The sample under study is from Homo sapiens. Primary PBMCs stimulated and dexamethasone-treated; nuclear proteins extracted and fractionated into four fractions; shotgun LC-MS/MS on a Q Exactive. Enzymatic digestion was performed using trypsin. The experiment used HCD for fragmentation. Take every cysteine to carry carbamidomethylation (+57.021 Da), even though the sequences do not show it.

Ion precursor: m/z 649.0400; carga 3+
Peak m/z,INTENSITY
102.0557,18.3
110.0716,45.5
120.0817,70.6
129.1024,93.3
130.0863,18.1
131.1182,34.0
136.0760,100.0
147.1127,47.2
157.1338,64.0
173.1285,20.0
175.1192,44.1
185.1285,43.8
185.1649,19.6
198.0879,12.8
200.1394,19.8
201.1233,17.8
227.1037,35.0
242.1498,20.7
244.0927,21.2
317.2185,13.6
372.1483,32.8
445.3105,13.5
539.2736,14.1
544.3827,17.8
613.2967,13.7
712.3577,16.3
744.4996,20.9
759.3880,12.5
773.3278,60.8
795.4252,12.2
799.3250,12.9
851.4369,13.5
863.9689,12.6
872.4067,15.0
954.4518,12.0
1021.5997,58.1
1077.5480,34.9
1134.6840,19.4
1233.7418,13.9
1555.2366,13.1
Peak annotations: y1 147.11, y3 317.22, y4 445.31, y5 544.38, y7 744.50, y9 1021.60, y10 1134.68, y11 1233.74, b2 242.15, b5 613.30, b6 712.36, y1-H2O 129.10, y1-NH3 130.09, int. QDQ 372.15, imm Y 136.08
Proposed peptide: LQDQQVVINYSIVKGLK, secure, 99%
Modified residues: none | Formula: C88H149N23O26 | Monoisotopic mass: 1944.1044 Da | Mass error: -3.2 ppm | Explained intensity: 42% | Cleavages seen: 10 of 16 | From protein: Ena/VASP-like protein (EVL, Q9UI08) | Protein's organism: Homo sapiens | Precursor neutral mass: 1944.098 Da | Stretches of unproven order: L1-Q2, D3-Q5, N9-Y10, S11-I12, G15-L16